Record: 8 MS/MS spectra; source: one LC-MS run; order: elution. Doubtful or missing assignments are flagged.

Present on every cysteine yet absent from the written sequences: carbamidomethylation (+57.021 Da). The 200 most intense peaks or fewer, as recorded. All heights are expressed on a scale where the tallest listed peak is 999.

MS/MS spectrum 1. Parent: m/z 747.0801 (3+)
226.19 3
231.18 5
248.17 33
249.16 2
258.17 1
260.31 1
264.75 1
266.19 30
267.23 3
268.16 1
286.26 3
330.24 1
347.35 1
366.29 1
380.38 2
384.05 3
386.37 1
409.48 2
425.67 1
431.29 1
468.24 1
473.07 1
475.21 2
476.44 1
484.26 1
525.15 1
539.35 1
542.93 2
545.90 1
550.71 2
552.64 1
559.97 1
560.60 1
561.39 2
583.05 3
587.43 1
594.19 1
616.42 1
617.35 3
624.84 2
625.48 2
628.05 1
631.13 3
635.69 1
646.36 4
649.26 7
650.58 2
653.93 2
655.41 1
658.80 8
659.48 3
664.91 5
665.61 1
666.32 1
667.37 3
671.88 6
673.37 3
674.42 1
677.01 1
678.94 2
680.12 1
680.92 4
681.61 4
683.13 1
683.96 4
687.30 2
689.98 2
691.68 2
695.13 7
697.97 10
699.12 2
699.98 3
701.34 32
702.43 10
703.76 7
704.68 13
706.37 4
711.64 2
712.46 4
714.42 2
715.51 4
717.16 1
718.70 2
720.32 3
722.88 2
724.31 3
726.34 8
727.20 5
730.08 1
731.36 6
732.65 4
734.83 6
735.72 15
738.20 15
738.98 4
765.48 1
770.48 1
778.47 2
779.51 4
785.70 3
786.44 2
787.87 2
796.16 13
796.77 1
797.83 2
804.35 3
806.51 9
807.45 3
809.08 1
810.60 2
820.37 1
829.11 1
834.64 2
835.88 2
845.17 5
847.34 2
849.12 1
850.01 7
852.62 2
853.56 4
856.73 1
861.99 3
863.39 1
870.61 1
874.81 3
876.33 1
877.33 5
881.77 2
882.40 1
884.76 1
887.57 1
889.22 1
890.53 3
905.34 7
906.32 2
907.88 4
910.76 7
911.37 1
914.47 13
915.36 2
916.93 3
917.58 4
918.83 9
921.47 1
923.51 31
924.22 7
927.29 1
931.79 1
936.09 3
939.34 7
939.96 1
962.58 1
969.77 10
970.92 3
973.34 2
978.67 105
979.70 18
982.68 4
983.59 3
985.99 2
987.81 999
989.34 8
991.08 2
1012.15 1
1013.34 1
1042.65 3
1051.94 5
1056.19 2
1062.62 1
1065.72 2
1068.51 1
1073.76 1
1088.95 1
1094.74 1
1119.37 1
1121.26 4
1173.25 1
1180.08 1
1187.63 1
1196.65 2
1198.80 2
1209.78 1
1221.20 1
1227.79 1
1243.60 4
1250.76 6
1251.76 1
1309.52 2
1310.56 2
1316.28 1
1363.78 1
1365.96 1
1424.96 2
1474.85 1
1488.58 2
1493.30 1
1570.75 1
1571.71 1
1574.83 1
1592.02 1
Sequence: HKPGGGDVKIESQKLNFKEK (prob. 0.60)
Measured neutral mass: 2238.218 Da
Peak identities: 248.17: b2-H2O; 266.19: b2; 701.34: y19+++; 978.67: y18-H2O++; 987.81: y18++

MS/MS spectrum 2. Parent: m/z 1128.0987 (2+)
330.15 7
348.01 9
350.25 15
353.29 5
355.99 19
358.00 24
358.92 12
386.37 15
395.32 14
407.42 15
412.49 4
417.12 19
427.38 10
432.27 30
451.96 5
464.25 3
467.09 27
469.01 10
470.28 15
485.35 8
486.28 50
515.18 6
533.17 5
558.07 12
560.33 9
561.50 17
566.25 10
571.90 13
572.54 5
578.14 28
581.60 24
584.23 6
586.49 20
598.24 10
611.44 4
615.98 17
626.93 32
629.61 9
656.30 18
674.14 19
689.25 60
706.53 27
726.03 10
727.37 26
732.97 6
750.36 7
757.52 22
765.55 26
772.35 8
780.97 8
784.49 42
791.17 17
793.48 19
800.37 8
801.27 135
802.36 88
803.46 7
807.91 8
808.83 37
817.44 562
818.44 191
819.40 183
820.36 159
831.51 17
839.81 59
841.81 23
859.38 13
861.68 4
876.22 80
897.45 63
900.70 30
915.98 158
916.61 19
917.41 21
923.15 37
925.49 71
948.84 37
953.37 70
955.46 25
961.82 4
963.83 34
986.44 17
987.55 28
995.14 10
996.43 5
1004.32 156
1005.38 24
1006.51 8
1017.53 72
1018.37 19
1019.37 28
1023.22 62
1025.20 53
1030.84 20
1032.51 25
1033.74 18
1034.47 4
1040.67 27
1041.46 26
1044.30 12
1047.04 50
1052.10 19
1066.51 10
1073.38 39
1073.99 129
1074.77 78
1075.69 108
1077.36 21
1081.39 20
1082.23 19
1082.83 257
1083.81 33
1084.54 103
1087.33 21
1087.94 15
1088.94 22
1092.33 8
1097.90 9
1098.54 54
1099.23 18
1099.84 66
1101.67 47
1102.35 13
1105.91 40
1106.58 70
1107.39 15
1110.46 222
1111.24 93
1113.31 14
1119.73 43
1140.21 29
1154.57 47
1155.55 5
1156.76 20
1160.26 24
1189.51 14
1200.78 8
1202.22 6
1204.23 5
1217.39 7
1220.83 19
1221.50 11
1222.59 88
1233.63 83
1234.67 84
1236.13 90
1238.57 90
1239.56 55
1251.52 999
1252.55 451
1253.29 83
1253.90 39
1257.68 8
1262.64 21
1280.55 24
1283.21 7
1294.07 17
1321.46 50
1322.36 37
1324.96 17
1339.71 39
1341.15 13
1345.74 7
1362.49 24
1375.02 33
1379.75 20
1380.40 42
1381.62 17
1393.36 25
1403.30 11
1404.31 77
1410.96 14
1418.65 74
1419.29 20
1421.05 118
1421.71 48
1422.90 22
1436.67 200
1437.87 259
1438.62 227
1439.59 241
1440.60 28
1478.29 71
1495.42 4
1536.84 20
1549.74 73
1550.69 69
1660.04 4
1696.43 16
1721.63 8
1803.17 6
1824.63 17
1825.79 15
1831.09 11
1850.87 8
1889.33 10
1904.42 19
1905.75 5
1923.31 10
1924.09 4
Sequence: GYWGNKIGKPHTVPCKVTGR (prob. 0.99)
Modified residues: only the fixed ones | Theoretical neutral mass: 2254.1793 Da | Precursor mass error: +1.6 ppm | Explained intensity: 43% | Measured neutral mass: 2254.183 Da
Peak identities: 432.27: y4; 578.14: b5; 689.25: b6-NH3; 801.27: b7-H2O; 817.44: y7; 818.44: y7 iso1; 876.22: b8; 915.98: y17-H2O++; 987.55: b9-NH3; 1004.32: b9; 1005.38: b9 iso1; 1017.53: y9; 1018.37: y9 iso1; 1084.54: b10-NH3; 1101.67: b10; 1154.57: y10; 1155.55: y10 iso1; 1233.63: y11-H2O; 1234.67: y11-NH3; 1238.57: b11; 1239.56: b11 iso1; 1251.52: y11; 1252.55: y11 iso1; 1321.46: b12-H2O; 1322.36: b12-H2O iso1; 1339.71: b12; 1418.65: y13-H2O; 1421.71: b13-NH3; 1422.90: b13-NH3 iso1; 1436.67: y13; 1549.74: y14; 1550.69: y14 iso1

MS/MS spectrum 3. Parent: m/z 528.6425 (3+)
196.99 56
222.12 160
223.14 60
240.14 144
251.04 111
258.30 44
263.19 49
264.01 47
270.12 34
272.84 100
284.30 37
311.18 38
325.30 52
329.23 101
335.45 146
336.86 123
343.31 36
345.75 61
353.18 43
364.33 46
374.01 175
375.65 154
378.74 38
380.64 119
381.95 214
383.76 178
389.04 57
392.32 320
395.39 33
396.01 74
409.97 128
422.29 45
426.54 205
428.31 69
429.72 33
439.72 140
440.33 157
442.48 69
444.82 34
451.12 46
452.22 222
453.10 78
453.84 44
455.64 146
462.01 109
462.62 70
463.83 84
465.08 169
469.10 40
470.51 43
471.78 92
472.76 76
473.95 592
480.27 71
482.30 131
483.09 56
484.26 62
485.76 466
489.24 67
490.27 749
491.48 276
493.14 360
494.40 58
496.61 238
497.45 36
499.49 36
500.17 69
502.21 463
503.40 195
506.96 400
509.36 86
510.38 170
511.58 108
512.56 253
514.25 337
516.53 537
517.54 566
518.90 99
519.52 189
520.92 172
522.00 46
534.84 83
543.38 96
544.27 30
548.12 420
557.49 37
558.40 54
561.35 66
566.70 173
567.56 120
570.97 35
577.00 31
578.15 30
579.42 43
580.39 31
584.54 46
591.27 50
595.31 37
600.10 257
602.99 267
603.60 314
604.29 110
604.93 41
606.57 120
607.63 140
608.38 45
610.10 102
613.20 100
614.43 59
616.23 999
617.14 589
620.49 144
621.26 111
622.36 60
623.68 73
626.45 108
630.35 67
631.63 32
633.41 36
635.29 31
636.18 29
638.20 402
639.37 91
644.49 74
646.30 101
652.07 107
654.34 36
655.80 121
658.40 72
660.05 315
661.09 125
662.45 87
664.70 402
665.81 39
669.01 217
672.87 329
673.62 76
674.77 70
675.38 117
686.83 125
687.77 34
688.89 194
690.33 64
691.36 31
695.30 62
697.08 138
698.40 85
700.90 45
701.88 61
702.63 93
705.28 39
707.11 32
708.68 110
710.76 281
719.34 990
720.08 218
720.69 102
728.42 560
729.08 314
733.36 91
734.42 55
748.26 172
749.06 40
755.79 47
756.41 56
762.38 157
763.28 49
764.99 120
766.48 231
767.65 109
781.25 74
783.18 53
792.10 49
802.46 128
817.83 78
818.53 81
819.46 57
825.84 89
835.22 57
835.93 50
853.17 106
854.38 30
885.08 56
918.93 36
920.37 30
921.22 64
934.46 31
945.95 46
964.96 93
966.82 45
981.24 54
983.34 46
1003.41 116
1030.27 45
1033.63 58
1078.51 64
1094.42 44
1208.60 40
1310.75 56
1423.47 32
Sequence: [Gln->pyro-Glu]-QKIHISKKWGFTK (prob. 0.99)
Modified residues: cyclisation to pyroglutamate on the N-terminus | Theoretical neutral mass: 1582.8984 Da | Precursor mass error: +4.6 ppm | Explained intensity: 26% | Measured neutral mass: 1582.906 Da
Peak identities: 222.12: b2-H2O; 240.14: b2; 353.18: b3; 383.76: y6++; 409.97: b7++; 452.22: y4; 453.10: y4 iso1; 473.95: b8++; 490.27: b4; 548.12: y9++; 566.70: b9++; 616.23: y10++; 638.20: y5; 639.37: y5 iso1; 660.05: b11-H2O++; 669.01: b11++; 672.87: y11++; 690.33: b6; 691.36: b6 iso1; 719.34: b12++; 766.48: y6; 767.65: y6 iso1; 818.53: b7

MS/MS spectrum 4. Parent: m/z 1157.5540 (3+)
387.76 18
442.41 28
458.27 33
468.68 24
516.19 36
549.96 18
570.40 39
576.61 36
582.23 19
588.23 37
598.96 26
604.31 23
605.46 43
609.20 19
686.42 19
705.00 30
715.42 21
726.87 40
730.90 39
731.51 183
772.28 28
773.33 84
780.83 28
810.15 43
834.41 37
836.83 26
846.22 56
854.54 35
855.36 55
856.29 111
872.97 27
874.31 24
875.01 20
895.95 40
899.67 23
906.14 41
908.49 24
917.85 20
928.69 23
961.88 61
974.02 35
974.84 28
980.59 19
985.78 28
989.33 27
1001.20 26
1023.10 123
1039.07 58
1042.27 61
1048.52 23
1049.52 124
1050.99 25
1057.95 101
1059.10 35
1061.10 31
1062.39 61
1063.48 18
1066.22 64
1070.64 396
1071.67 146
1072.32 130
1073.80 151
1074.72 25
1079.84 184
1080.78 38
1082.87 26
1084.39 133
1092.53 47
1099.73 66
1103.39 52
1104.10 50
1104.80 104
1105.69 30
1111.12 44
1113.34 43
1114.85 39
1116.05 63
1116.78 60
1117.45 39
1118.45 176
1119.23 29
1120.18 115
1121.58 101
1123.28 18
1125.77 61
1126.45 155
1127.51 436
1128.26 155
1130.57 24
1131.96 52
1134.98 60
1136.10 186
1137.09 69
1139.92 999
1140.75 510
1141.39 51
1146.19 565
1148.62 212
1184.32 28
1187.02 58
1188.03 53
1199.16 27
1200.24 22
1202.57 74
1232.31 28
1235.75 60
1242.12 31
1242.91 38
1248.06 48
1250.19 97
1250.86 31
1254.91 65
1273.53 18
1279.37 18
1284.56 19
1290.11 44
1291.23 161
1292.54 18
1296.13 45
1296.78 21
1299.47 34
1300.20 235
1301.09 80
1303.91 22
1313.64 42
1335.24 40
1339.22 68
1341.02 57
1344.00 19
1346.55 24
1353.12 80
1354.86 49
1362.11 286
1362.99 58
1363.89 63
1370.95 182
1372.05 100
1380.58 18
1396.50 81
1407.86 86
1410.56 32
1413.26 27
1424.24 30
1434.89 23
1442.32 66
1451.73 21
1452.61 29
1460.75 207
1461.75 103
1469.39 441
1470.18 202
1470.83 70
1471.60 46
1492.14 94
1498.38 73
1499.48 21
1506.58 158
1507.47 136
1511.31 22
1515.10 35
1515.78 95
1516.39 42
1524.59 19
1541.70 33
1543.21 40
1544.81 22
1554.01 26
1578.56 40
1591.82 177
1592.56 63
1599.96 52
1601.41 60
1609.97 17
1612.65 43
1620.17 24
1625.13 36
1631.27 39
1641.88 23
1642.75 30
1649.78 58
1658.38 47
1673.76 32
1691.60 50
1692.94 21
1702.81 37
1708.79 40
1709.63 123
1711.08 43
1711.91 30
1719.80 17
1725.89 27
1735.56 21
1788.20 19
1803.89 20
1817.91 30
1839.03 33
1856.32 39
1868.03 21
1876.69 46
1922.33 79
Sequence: EEFKPNKPKPCGLCNQFGHEVKDCEGLPR (prob. 0.90)
Modified residues: only the fixed ones | Theoretical neutral mass: 3469.6329 Da | Precursor mass error: +2.1 ppm | Explained intensity: 15% | Measured neutral mass: 3469.640 Da
Peak identities: 442.41: y4; 731.51: y6; 856.29: b7-NH3; 1049.52: y18-H2O++; 1070.64: a9; 1126.45: b19-H2O++ or b19-NH3++; 1202.57: y10; 1362.11: b23-NH3++ or b23-H2O++; 1370.95: b23++; 1396.50: y12; 1469.39: y25++; 1506.58: b25-H2O++ or b25-NH3++

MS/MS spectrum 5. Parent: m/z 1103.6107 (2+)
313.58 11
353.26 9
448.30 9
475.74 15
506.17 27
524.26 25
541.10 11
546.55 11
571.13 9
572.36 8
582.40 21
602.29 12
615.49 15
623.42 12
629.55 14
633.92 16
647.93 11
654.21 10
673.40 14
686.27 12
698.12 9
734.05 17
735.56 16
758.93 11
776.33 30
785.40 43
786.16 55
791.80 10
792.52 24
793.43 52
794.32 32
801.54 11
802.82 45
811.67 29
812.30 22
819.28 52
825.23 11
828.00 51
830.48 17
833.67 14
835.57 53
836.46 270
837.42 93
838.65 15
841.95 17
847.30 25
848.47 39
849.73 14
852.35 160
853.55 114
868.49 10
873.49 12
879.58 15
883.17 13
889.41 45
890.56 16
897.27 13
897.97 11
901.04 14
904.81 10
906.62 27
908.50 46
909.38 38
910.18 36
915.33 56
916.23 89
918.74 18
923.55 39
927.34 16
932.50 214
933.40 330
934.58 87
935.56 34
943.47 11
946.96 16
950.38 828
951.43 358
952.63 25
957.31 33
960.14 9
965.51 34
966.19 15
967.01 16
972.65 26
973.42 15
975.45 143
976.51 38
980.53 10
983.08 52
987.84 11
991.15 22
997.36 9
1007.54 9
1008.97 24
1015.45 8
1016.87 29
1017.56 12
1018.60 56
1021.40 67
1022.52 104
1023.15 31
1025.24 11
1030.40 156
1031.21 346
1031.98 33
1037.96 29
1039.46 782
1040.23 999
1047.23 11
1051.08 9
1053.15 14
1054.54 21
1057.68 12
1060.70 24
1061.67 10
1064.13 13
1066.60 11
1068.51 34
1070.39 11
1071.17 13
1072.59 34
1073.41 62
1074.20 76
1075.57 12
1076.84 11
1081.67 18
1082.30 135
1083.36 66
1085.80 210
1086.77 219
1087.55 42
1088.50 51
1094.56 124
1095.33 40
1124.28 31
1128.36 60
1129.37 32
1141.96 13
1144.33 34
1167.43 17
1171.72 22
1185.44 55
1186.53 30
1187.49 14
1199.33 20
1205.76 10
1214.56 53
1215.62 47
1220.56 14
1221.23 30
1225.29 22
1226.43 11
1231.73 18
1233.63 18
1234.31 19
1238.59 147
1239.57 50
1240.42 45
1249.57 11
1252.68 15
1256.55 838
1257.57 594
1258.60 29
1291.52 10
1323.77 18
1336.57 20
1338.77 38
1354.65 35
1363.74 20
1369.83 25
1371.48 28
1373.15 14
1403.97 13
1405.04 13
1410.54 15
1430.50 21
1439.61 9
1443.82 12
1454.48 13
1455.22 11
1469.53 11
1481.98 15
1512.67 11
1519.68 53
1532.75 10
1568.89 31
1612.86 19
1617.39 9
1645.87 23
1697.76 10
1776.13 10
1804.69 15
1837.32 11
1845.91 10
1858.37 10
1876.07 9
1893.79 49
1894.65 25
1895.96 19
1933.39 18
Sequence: RRGHVTQDAPIPGSPLYTIK (prob. 0.99)
Modified residues: none | Theoretical neutral mass: 2205.2018 Da | Precursor mass error: +2.3 ppm | Explained intensity: 37% | Measured neutral mass: 2205.207 Da
Peak identities: 506.17: y4-H2O; 524.26: y4; 932.50: b8-H2O; 933.40: b8-NH3; 934.58: b8-NH3 iso1; 950.38: b8; 951.43: b8 iso1; 975.45: y9; 976.51: y9 iso1; 1021.40: b9; 1030.40: b19++; 1088.50: y10; 1094.56: parent-H2O++; 1214.56: b11-NH3; 1215.62: b11-NH3 iso1; 1238.59: y12-H2O; 1256.55: y12; 1257.57: y12 iso1; 1354.65: y13-NH3; 1893.79: y18; 1894.65: y18 iso1

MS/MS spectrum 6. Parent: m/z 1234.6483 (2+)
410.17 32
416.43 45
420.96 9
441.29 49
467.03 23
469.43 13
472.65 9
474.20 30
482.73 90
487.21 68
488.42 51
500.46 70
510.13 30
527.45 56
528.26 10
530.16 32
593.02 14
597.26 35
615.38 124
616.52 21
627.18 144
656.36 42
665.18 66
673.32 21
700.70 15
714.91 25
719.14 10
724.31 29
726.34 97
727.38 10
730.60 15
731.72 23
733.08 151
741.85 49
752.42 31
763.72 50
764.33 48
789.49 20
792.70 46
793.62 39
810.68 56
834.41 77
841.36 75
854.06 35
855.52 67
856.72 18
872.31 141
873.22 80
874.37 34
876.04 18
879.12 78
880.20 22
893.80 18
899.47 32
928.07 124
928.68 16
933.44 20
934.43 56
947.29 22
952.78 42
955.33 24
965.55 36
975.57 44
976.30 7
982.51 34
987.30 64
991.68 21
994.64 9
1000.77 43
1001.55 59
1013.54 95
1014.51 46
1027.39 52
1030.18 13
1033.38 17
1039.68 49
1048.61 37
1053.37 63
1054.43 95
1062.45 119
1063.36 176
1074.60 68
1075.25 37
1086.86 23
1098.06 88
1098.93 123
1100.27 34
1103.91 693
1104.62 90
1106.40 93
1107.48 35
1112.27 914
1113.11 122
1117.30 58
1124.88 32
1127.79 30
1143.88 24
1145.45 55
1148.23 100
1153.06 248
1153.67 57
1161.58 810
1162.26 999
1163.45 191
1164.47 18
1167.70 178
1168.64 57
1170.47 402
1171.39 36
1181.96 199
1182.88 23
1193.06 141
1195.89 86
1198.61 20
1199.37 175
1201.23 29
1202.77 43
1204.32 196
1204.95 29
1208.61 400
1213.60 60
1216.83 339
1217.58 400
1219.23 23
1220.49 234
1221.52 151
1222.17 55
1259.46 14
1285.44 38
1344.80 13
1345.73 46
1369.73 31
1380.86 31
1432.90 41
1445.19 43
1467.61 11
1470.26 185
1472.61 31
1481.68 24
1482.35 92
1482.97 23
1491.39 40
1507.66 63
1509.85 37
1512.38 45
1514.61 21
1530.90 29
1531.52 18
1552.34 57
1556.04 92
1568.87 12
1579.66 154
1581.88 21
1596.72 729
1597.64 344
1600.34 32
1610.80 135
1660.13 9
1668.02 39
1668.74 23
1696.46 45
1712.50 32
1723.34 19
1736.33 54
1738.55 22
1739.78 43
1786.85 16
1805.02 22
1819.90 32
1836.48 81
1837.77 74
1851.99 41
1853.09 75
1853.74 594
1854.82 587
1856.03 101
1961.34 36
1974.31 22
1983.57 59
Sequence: KRGFGFVYFQNHDAADKAAVVK (prob. 0.99)
Modified residues: none | Theoretical neutral mass: 2467.2761 Da | Precursor mass error: +2.4 ppm | Explained intensity: 32% | Measured neutral mass: 2467.282 Da
Peak identities: 416.43: y4; 487.21: y5; 615.38: y6; 616.52: y6 iso1; 855.52: y9-NH3; 872.31: y9; 873.22: y9 iso1; 1062.45: b19++; 1074.60: a9; 1112.27: b20++; 1161.58: b21++ or y21-H2O++; 1170.47: y21++; 1213.60: b10-NH3; 1481.68: b12; 1579.66: b13-NH3; 1596.72: b13; 1597.64: b13 iso1; 1853.74: b16; 1854.82: b16 iso1

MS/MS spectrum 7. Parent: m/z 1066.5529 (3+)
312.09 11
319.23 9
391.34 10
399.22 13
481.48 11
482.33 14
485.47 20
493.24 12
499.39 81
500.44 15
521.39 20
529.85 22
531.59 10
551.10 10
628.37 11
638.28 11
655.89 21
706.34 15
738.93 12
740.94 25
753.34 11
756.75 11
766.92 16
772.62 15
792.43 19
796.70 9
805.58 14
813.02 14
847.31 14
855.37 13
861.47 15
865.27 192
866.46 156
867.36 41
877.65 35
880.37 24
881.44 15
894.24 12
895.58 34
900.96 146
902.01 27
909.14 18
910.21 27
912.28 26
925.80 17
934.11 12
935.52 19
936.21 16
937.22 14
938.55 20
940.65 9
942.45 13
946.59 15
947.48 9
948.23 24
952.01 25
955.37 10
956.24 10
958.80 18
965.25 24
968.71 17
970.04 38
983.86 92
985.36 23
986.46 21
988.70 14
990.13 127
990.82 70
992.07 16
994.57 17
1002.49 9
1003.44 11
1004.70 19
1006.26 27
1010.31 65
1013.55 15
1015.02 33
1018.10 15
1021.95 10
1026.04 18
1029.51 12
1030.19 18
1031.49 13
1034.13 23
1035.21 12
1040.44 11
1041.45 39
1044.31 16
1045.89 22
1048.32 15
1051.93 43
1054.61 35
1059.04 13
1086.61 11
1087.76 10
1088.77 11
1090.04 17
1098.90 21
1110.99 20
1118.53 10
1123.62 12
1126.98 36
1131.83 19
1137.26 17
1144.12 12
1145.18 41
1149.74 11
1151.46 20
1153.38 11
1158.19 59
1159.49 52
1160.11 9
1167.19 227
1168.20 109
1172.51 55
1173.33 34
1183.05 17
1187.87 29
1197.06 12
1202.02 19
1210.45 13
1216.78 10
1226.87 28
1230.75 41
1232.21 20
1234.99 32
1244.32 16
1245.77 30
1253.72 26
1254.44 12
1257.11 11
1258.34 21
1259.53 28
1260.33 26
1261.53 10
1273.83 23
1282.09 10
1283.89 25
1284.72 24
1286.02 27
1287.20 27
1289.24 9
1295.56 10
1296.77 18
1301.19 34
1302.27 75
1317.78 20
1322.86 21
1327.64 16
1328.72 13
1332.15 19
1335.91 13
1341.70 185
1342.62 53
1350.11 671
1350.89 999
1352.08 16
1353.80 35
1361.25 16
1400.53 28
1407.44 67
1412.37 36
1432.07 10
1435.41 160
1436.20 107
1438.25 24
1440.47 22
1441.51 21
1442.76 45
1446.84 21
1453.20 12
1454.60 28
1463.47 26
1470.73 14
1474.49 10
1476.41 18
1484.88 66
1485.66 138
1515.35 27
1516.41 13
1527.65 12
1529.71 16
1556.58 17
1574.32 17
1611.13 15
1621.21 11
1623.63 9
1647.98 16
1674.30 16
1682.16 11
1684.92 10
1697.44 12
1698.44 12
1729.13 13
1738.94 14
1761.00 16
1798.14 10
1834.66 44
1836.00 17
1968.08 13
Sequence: TKVGLPPLEKFNNWGGSLSLGHPFGATGCR (prob. 0.90)
Modified residues: only the fixed ones | Theoretical neutral mass: 3196.6240 Da | Precursor mass error: +4.0 ppm | Explained intensity: 25% | Measured neutral mass: 3196.637 Da
Peak identities: 499.39: b5; 500.44: b5 iso1; 865.27: y8; 880.37: y17++; 970.04: b18++; 990.13: y28+++; 1041.45: y10-H2O; 1167.19: b22++; 1172.51: y11; 1173.33: y11 iso1; 1259.53: y12; 1317.78: b25++; 1350.11: y25++; 1435.41: y27++; 1484.88: y28++

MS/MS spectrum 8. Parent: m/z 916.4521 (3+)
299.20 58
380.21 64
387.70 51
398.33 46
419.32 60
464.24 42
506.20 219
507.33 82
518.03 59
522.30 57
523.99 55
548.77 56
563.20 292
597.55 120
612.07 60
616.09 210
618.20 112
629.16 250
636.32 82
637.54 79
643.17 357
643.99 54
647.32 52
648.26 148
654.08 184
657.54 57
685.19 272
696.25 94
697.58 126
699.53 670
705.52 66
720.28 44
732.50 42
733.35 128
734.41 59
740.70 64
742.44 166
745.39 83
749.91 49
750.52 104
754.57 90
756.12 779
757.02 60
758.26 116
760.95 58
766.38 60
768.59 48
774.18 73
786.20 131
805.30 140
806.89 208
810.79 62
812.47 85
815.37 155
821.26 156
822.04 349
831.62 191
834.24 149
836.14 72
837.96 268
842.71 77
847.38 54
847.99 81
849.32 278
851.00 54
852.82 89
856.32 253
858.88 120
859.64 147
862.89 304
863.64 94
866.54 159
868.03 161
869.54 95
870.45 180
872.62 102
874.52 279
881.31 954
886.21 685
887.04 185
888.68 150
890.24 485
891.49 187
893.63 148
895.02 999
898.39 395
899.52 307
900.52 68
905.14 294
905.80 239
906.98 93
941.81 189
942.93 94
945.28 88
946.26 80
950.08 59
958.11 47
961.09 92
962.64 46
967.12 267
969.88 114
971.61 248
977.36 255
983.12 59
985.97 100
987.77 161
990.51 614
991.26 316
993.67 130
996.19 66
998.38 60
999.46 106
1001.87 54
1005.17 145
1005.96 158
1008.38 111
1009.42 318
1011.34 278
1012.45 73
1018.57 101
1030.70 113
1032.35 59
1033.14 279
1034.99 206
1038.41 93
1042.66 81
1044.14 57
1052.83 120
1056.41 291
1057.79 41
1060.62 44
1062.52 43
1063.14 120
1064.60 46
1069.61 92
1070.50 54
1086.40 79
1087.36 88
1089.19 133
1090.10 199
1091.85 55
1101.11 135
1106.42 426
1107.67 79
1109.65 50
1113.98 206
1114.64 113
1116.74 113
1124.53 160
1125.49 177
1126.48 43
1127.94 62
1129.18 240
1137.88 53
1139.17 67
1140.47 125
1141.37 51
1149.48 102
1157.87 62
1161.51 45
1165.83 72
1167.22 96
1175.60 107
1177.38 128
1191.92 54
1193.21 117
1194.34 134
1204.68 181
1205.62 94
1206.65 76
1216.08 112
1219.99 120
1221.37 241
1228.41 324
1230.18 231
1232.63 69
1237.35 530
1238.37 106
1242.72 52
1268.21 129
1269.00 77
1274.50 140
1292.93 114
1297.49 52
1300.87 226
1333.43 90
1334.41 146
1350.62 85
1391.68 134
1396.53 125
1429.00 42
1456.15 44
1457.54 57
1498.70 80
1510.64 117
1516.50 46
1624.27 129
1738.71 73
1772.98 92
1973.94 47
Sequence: GAIREFAEHICLLMEKVNNSCQK (prob. 0.99)
Modified residues: only the fixed ones | Theoretical neutral mass: 2746.3353 Da | Precursor mass error: -0.3 ppm | Explained intensity: 25% | Measured neutral mass: 2746.334 Da
Peak identities: 380.21: b4-H2O; 398.33: b4; 506.20: b9++; 522.30: y4; 618.20: y5-H2O; 636.32: y5; 643.17: b11++; 699.53: b12++; 732.50: y12++; 745.39: b7; 756.12: b13++; 812.47: y13++ or b14-H2O++; 821.26: b14++; 849.32: y7; 856.32: b8-H2O; 874.52: b8; 886.21: b15++; 950.08: b16++; 977.36: y8; 990.51: b17-H2O++; 999.46: b17++; 1001.87: y16++; 1011.34: b9; 1012.45: b9 iso1; 1056.41: b18++; 1106.42: y9; 1124.53: b10; 1175.60: y19++; 1237.35: y10 or b21++; 1350.62: y11; 1510.64: b13

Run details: The material is from Homo sapiens. Recorded for this sample: material: cultured cells; health: colorectal cancer; mixed cell lines: SW480 (non-metastatic) and SW620 (metastatic). Protein digestion was performed with trypsin. The experiment used LTQ Orbitrap Velos as its mass spectrometer. Fragment m/z values are accurate only to about 0.5.